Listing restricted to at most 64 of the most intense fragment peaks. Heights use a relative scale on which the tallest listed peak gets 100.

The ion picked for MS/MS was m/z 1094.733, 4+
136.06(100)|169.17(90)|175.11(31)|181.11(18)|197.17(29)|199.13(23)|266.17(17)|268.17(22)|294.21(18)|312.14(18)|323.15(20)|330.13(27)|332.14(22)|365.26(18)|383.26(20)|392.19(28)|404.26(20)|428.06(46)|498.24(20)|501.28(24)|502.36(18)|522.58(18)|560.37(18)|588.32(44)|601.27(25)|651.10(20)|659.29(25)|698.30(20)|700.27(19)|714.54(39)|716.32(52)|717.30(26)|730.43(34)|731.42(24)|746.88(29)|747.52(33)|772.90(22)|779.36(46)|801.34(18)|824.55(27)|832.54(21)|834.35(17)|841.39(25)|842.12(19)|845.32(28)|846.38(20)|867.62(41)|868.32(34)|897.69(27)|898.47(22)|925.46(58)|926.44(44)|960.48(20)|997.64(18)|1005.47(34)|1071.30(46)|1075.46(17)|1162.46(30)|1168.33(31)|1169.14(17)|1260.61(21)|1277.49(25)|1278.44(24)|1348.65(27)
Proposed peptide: unassigned

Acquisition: Sample source (organism): Mus musculus. Which instrument? Orbitrap Fusion Lumos. Low-resolution MS/MS; allow 0.5 m/z on fragment masses.